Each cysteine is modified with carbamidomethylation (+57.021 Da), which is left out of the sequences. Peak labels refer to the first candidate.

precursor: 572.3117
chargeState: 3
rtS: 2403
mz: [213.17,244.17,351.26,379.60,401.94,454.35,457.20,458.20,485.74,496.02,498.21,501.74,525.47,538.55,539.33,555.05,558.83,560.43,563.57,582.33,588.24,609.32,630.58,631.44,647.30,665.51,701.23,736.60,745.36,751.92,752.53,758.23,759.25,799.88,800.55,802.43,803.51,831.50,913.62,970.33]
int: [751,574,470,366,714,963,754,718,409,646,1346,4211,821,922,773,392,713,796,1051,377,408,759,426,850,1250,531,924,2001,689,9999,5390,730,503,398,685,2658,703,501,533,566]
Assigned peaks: y2 (244.17) | y4 (454.35) | y5 (582.33) | y6 (745.36) | y7 (802.43) | y7++ (401.94) | y11++ (609.32) | y14++ (751.92) | b2 (213.17) | b5 (498.21) | b8 (800.55) | b9 (913.62) | b9++ (457.20) | b10 (970.33) | b10++ (485.74) | b12++ (631.44) | b14++ (736.60) | y7 isotope (803.51)
Hits:
* LVPGMTSNIGYQPLPK [99%]
Mods: none
Molecular formula: C78H127N19O22S
Theoretical neutral mass: 1713.9124 Da
Error: +0.5 ppm
Precursor neutral mass: 1713.913 Da
Residues whose order the peaks leave open: L1-V2, P3-M5, T6-N8, P13-L14, P15-K16

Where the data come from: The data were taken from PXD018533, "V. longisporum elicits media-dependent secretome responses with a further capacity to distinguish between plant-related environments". The sample was obtained from Verticillium longisporum. Sample conditions: strain: Vl43; material: culture supernatant (exoproteome); medium: simulated xylem medium; time: 4 days in test medium after 4 days pre-culture. Enzymatic digestion was performed using trypsin. Note that the data were acquired on LTQ Orbitrap Velos with CID fragmentation. MS2 resolution: low (0.5 m/z tolerance).